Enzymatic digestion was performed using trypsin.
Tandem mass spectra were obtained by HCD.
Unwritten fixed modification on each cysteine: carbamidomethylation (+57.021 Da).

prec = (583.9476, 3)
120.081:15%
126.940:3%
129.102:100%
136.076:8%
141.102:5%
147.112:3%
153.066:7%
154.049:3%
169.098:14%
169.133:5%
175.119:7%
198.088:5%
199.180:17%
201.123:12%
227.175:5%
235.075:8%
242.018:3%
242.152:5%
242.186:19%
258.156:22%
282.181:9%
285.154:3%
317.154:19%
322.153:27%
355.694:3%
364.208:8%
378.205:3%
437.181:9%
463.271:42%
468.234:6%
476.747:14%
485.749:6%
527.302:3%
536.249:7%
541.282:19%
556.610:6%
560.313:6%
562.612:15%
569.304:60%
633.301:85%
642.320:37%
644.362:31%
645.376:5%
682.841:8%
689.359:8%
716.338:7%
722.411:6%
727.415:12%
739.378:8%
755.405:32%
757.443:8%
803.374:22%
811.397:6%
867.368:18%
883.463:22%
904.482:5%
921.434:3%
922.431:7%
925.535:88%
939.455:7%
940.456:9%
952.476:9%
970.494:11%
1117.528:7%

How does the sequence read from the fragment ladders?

Precursor m/z = 583.9476, charge = 3+, neutral mass = 1748.821 Da.

y ladder, read from the C-terminal end, beginning with water plus a proton (19.018):
y1 175.119: +156.101 = R
y2 322.153: +147.034 = M(+15.99)
y3 437.181: +115.028 = D
y4 536.249: +99.068 = V
y5 633.301: +97.052 = P
y7 867.368: +234.067 = a mass that would fit M(+15.99) + S
The whole peptide (MH+) lies 882.46 above the last y ion, matching a gap (residues unknown)

Reading the b ions from the N-terminus, with a proton (1.007) as the start:
b ion 642.320: +641.313 = a gap (residues unknown)
b ion 755.405: +113.085 = L/I
b ion 883.463: +128.058 = Q
b ion 970.494: +87.031 = S
b ion 1117.528: +147.034 = M(+15.99)

Sequence with mass gaps: <641.313>LQSM(ox)PVDM(ox)R. Any L could be I.

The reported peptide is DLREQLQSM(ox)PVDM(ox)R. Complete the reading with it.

- DLREQ: calculated 641.313, observed 641.313
Its calculated mass is 1748.819 Da, and the precursor gives 1748.821.

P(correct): 99%
Fragment assignments: [(153.07, "y2-NH3++"), (175.12, "y1+"), (201.12, "a2+"), (258.16, "y2-CH4SO+"), (285.15, "y5-CH4SO++"), (317.15, "y5++"), (322.15, "y2+"), (378.21, "b6++"), (437.18, "y3+"), (476.75, "b8-H2O++"), (485.75, "b8++"), (536.25, "y4+"), (562.61, "parent-CH4SO+++"), (569.30, "y5-CH4SO+"), (633.30, "y5+"), (642.32, "b5+"), (716.34, "y6-CH4SO+"), (755.41, "b6+"), (803.37, "y7-CH4SO+"), (867.37, "y7+"), (883.46, "b7+"), (952.48, "b8-H2O+"), (970.49, "b8+"), (1117.53, "b9+")]